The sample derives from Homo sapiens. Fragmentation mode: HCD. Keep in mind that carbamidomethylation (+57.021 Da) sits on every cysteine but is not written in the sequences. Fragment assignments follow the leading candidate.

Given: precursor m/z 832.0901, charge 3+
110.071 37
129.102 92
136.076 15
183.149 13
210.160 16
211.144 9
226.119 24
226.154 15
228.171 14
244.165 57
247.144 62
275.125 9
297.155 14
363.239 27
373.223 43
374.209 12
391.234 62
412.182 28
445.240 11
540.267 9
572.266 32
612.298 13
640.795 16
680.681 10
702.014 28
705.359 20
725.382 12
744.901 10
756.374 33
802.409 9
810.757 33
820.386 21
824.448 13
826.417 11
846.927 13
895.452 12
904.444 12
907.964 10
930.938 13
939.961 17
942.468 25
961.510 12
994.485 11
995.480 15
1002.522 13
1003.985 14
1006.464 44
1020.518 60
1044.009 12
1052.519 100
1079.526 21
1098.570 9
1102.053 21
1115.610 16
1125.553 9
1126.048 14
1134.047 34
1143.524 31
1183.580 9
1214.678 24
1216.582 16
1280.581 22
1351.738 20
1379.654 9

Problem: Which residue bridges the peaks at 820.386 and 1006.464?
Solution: Observed 186.078, residue mass 186.079, matched to tryptophan (W).

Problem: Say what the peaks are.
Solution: 244.17: y2, 445.24: y4, 705.36: y6, 820.39: y7, 1006.46: y8, 1143.52: y9, 572.27: y9 2+, 1280.58: y10, 640.80: y10 2+, 1379.65: y11, 846.93: y14 2+, 904.44: y15 2+, 939.96: y16 2+, 1003.99: y17 2+, 1052.52: y18 2+, 702.01: y18 3+, 1134.05: y19 2+, 1183.58: y20 2+, 228.17: b2, 391.23: b3, 802.41: b7, 1002.52: b9, 1115.61: b10, 1214.68: b11, 1351.74: b12, 744.90: b13 2+, 895.45: b15 2+, 1126.05: b19 2+, 129.10: y1-H2O, 226.15: y2-H2O, 942.47: y8-CH4SO, 1079.53: y9-CH4SO, 540.27: y9-CH4SO 2+, 1216.58: y10-CH4SO, 907.96: y16-CH4SO 2+, 995.48: y17-NH3 2+, 1020.52: y18-CH4SO 2+, 1044.01: y18-NH3 2+, 1102.05: y19-CH4SO 2+, 210.16: b2-H2O, 211.14: b2-NH3, 373.22: b3-H2O, 374.21: b3-NH3, 363.24: a3, 810.76: precursor-CH4SO 3+, 826.42: precursor-NH3 3+, 226.12: internal-PQ, 275.13: internal-HH, 297.16: internal-PQA, 412.18: internal-PQAD, 612.30: internal-PQADTV, 110.07: imm H, 136.08: imm Y

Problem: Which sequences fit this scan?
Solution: {"KVYPQADTVIVHHWDIM[+15.9949]SNPK": "confident, 99%"}